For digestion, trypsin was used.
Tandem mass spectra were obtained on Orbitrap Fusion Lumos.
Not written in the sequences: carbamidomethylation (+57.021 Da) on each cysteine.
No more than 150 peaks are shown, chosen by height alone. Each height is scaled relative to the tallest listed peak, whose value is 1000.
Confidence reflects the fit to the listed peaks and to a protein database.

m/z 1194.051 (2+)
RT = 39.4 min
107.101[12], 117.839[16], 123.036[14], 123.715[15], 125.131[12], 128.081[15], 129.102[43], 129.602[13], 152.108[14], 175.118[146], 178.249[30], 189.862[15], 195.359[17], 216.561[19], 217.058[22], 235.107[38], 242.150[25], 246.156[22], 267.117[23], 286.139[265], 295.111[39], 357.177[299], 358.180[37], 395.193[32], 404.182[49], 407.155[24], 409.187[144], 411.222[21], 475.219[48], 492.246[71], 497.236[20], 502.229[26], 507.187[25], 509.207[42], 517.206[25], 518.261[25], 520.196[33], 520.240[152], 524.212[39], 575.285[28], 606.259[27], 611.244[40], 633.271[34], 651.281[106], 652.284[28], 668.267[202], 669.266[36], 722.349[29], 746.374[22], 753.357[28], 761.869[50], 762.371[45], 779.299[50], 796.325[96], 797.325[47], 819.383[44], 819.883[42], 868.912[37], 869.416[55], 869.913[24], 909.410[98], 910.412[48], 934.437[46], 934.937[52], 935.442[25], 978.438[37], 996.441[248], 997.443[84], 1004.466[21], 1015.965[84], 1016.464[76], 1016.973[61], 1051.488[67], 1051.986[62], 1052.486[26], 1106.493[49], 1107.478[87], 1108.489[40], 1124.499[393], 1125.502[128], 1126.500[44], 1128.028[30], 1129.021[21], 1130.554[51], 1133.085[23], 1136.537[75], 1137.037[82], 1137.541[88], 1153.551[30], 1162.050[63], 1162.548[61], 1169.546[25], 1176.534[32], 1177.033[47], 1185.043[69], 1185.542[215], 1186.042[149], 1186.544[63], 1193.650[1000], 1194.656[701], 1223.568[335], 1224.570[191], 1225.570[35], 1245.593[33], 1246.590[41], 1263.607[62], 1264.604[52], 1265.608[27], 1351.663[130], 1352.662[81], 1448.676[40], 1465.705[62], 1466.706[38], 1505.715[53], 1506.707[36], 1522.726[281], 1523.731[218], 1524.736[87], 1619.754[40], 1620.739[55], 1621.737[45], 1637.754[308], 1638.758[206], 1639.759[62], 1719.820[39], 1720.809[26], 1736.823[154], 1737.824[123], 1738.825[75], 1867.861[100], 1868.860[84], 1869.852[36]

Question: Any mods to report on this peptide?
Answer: Yes, this peptide carries dioxidation on M20.

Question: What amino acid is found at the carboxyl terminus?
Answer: Arginine, written R.

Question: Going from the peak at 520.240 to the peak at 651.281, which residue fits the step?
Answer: The two peaks differ by 131.041; this matches methionine (M), residue mass 131.040.

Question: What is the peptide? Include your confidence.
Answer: DGLAYMVDGNKVQSLQGSDM[Dioxidation]AR (fairly confident)

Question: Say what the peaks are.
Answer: 175.118 y1 | 246.156 y2 | 409.187 y3 | 524.212 y4 | 611.244 y5 | 668.267 y6 | 796.325 y7 | 909.410 y8 | 996.441 y9 | 1124.499 y10 | 1223.568 y11 | 1351.663 y12 | 1465.705 y13 | 1522.726 y14 | 761.869 y14²⁺ | 1637.754 y15 | 819.383 y15²⁺ | 1736.823 y16 | 868.912 y16²⁺ | 1867.861 y17 | 934.437 y17²⁺ | 1015.965 y18²⁺ | 1051.488 y19²⁺ | 1136.537 y21²⁺ | 286.139 b3 | 357.177 b4 | 520.240 b5 | 651.281 b6 | 1263.607 b12 | 507.187 y4-NH3 | 779.299 y7-NH3 | 978.438 y9-H2O | 1106.493 y10-H2O | 1107.478 y10-NH3 | 1448.676 y13-NH3 | 753.357 y14-NH3²⁺ | 1619.754 y15-H2O | 1620.739 y15-NH3 | 1128.028 y21-NH3²⁺ | 502.229 b5-H2O | 633.271 b6-H2O | 1245.593 b12-H2O | 492.246 a5 | 1185.043 prec-H2O²⁺ | 1185.542 prec-NH3²⁺ | 235.107 int. AY | 242.150 int. LQ | 267.117 int. YM-CO | 295.111 int. YM | 509.207 int. YMVD | 358.180 b4+i | 652.284 b6+i | 669.266 y6+i | 762.371 y14²⁺+i | 797.325 y7+i | 819.883 y15²⁺+i | 869.416 y16²⁺+i | 869.913 y16²⁺+2i | 910.412 y8+i | 934.937 y17²⁺+i | 935.442 y17²⁺+2i | 997.443 y9+i | 1016.464 y18²⁺+i | 1016.973 y18²⁺+2i | 1051.986 y19²⁺+i | 1052.486 y19²⁺+2i | 1108.489 y10-NH3+i | 1125.502 y10+i | 1126.500 y10+2i | 1137.037 y21²⁺+i | 1137.541 y21²⁺+2i | 1186.042 prec-NH3²⁺+i | 1186.544 prec-NH3²⁺+2i | 1224.570 y11+i | 1225.570 y11+2i | 1246.590 b12-H2O+i | 1264.604 b12+i | 1265.608 b12+2i | 1352.662 y12+i | 1466.706 y13+i | 1523.731 y14+i | 1524.736 y14+2i | 1621.737 y15-NH3+i | 1638.758 y15+i | 1639.759 y15+2i | 1737.824 y16+i | 1738.825 y16+2i | 1868.860 y17+i | 1869.852 y17+2i

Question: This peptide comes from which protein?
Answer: Aminopeptidase (CTM62_00280, A0A2D3L420), residues 273 to 294 (other genes whose proteins hold it: 5).